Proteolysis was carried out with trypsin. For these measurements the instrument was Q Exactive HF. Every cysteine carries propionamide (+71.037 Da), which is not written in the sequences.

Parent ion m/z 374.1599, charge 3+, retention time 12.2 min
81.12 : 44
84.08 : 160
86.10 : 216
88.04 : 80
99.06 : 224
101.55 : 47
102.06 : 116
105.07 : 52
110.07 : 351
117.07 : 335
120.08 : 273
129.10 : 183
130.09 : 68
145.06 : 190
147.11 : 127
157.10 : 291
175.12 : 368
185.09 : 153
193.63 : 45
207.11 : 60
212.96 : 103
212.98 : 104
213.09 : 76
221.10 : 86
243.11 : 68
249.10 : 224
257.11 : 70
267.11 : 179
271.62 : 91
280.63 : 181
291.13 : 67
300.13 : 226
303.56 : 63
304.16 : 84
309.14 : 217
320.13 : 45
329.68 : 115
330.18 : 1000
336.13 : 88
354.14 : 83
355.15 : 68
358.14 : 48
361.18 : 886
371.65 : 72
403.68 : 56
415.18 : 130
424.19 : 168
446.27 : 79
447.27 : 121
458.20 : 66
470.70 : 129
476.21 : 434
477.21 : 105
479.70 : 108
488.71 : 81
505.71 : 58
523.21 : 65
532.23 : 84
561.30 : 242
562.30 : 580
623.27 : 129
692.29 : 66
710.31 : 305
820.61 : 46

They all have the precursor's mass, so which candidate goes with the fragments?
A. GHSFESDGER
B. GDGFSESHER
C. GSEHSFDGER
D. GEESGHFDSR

Candidate C.

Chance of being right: 0.99
Peak annotations: 88.04 imm(D), 102.06 imm(E), 110.07 imm(H), 117.07 a(2), 120.08 imm(F), 145.06 b(2), 175.12 y(1), 304.16 y(2), 336.13 internal SEH-H2O, 354.14 internal SEH, 355.15 y(9)(3+), 361.18 y(3), 371.65 b(7)-H2O(2+), 415.18 y(7)-H2O(2+), 424.19 y(7)(2+), 458.20 y(4)-H2O, 476.21 y(4), 479.70 y(8)-H2O(2+), 488.71 y(8)(2+), 523.21 y(9)-H2O(2+), 532.23 y(9)(2+), 623.27 y(5), 692.29 y(6)-H2O, 710.31 y(6)